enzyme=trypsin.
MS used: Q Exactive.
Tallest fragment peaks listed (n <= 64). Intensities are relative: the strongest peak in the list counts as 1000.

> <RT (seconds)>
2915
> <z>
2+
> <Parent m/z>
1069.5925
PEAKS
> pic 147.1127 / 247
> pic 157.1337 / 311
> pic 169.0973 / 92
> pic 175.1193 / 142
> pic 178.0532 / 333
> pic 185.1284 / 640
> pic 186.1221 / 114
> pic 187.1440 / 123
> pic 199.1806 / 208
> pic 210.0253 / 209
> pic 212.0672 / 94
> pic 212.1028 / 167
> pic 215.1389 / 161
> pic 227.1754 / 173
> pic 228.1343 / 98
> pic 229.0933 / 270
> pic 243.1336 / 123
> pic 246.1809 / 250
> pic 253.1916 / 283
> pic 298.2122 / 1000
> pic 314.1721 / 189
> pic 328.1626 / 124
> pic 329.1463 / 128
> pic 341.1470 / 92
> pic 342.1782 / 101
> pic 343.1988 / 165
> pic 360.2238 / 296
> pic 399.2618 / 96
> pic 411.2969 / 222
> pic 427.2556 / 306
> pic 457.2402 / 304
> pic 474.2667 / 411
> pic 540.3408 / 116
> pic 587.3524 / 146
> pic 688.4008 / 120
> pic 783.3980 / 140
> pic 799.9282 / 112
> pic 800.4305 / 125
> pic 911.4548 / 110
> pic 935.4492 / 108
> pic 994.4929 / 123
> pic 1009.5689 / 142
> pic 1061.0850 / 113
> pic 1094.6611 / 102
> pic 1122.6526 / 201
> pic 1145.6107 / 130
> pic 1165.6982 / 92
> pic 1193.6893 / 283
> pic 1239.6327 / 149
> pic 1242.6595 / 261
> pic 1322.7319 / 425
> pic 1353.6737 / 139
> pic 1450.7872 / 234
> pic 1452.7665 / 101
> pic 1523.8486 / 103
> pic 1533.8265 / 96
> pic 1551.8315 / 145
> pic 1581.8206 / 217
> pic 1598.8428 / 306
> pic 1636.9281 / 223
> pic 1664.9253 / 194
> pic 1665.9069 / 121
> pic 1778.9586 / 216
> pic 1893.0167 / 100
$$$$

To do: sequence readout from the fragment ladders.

Since the precursor at m/z 1069.5925 has charge 2+, its neutral mass is 2137.170 Da.

y series, reading in from the C-terminus, initial value water plus a proton (19.018):
y1 147.1127: +128.0949 = K
y2 246.1809: +99.0682 = V
y3 360.2238: +114.0429 = N
y4 474.2667: +114.0429 = N
y5 587.3524: +113.0857 = L/I
y6 688.4008: +101.0484 = T
y(n) 1598.8428: +910.4420 = an unassigned stretch
The gap from the last y ion to the whole peptide (MH+) is 539.33, which corresponds to an unassigned stretch

b series read N-terminus first; origin at a proton (1.007):
b2 185.1284: +184.1211 = tentatively A + L/I, order unknown
b3 298.2122: +113.0838 = L/I
b4 411.2969: +113.0847 = L/I
b5 540.3408: +129.0439 = E
b(n) 1009.5689: +469.2281 = an unassigned stretch
b(n) 1122.6526: +113.0837 = L/I
b(n) 1193.6893: +71.0367 = A
b(n) 1322.7319: +129.0426 = E
b(n) 1450.7872: +128.0553 = Q
b(n) 1551.8315: +101.0443 = T
b(n) 1664.9253: +113.0938 = L/I
b(n) 1778.9586: +114.0333 = N
b(n) 1893.0167: +114.0581 = N
What is left from the last b ion to MH+ less water: 227.15 = tentatively A + R, or K + V, order unknown

Sequence with mass gaps: <gap 184.1211>LLE<gap 469.2281>LAEQTLNNVK. L stands for leucine or isoleucine, which have the same mass.

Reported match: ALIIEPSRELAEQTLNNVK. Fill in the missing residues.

The gap of 184.1211 is AL, calculated 184.121.
The gap of 469.2281 is PSRE, calculated 469.228.
The peptide's calculated mass is 2137.174 Da.

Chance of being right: 99%
Fragment assignments:
y1: 147.1127
a2: 157.1337
b2: 185.1284
int(TL-CO): 187.1440
int(LI-CO): 199.1806
int(TL): 215.1389
int(LI): 227.1754
int(LN): 228.1343
int(NN): 229.0933
int(IE): 243.1336
y2: 246.1809
b3: 298.2122
int(ELA): 314.1721
int(NNV): 328.1626
int(AEQ): 329.1463
int(LNN): 342.1782
y3-NH3: 343.1988
y3: 360.2238
b4: 411.2969
y4-NH3: 457.2402
y4: 474.2667
b5: 540.3408
y5: 587.3524
y6: 688.4008
y14++: 799.9282
y14++ 13C: 800.4305
b9: 1009.5689
prec-NH3++: 1061.0850
a10: 1094.6611
b10: 1122.6526
a11: 1165.6982
b11: 1193.6893
b12: 1322.7319
b13: 1450.7872
a14: 1523.8486
b14-H2O: 1533.8265
b14: 1551.8315
y14-NH3: 1581.8206
y14: 1598.8428
a15: 1636.9281
b15: 1664.9253
b16: 1778.9586
b17: 1893.0167